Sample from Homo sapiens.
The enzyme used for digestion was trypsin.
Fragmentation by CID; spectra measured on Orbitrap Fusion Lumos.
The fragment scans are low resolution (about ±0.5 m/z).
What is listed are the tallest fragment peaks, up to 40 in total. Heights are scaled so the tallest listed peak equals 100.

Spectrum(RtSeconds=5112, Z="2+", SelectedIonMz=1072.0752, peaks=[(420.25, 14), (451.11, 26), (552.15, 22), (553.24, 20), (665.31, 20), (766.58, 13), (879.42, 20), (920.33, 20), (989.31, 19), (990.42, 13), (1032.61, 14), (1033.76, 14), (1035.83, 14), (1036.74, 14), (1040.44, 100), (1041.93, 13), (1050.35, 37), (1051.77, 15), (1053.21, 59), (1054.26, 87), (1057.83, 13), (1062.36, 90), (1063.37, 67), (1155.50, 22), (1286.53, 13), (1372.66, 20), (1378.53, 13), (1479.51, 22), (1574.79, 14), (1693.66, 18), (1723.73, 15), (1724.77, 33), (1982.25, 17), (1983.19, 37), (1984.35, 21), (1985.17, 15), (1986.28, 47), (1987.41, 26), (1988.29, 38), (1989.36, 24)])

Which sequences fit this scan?
[+304.2071]-DSTYSMSSTLTLTK[+304.2071], 99%

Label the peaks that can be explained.
420.25 [b1] | 451.11 [y1] | 552.15 [y2] | 665.31 [y3] | 879.42 [y5] | 989.31 [b6] | 990.42 [b6 iso1] | 1372.66 [y10] | 1723.73 [y13]

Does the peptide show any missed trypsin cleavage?
None.

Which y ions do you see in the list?
y1, y2, y3, y5, y10 and y13.